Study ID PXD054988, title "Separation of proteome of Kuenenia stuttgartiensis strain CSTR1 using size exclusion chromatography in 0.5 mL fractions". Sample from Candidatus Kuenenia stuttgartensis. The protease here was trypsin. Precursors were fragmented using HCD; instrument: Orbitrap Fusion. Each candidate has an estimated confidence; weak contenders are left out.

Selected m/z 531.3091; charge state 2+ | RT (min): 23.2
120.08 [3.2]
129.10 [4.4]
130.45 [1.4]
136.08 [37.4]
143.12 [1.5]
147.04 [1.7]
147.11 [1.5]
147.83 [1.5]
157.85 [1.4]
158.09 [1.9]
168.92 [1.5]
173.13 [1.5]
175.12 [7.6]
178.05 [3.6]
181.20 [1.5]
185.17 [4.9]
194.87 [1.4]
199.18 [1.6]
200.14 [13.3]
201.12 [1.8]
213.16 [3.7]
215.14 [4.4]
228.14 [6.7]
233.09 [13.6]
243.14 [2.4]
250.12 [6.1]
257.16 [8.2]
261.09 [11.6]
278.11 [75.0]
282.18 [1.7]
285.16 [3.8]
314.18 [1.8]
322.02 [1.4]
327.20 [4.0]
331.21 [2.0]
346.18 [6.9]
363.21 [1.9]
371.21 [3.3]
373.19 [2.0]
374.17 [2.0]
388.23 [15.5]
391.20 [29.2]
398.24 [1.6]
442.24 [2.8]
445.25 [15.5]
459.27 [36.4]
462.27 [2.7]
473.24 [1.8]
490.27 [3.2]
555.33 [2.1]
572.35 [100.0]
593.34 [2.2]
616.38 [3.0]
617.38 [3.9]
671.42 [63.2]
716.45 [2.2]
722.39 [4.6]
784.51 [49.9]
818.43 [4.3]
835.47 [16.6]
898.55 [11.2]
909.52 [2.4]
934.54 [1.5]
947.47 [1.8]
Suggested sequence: YNLVIAGGVR (0.99)
Molecular formula: C48H80N14O13
Calculated monoisotopic mass: 1060.6029 Da
Precursor mass error: +0.7 ppm
Organism: Kuenenia stuttgartiensis
Order not shown by the fragments: G8-V9
Ion assignments: 572.35 -> y6, 278.11 -> b2, 671.42 -> y7, 784.51 -> y8, 136.08 -> immonium Y, 459.27 -> y5, 391.20 -> b3, 388.23 -> y4, 200.14 -> int(NL-CO), 261.09 -> b2-NH3, 898.55 -> y9, 257.16 -> y2-NH3, 175.12 -> y1, 228.14 -> int(NL), 250.12 -> a2, 185.17 -> int(LV-CO), 327.20 -> int(NLV), 285.16 -> int(AGGV), 213.16 -> int(LV), 371.21 -> y4-NH3, 490.27 -> b4, 442.24 -> y5-NH3, 462.27 -> a4, 555.33 -> y6-NH3, 373.19 -> b3-H2O, 331.21 -> y3, 374.17 -> b3-NH3, 363.21 -> a3, 158.09 -> y1-NH3, 473.24 -> b4-NH3, 314.18 -> y3-NH3